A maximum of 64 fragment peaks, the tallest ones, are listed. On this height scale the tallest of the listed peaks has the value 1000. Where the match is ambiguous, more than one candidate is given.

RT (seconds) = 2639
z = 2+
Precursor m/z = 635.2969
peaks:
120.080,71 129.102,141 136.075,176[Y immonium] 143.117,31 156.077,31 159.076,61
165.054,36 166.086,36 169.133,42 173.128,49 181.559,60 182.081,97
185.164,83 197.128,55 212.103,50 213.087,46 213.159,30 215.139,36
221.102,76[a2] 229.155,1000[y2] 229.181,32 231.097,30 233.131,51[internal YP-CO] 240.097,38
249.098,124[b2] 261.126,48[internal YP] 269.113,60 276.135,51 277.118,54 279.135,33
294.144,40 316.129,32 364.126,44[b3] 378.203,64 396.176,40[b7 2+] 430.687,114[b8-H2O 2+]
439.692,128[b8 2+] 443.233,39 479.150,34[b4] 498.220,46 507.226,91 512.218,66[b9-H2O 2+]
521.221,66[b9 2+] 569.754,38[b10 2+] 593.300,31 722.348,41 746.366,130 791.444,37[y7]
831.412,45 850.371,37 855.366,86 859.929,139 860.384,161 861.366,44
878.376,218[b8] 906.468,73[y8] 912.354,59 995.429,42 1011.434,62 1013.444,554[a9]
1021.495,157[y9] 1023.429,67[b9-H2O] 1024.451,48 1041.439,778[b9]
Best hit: (-17.03)-QHDDGRVSYPL
Match probability: 99%
Next best: nothing close
Mods: cyclisation to pyroglutamate on the N-terminus
Molecular formula: C55H80N16O19
Calculated mass: 1268.5786 Da
Precursor mass error: +0.5 ppm
Matched intensity: 61%
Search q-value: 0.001
Protein: Glia maturation factor beta (GMFB, P60983)
Residues: 76-86
Taxon: Homo sapiens
Precursor neutral mass: 1268.579 Da
Residues whose order the peaks leave open: Q1-H2, G5-V7

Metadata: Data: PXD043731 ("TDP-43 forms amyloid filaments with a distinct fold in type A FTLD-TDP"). Sample source (organism): Homo sapiens. The proteins underwent chymotrypsin digestion. Setup: Orbitrap Eclipse, HCD.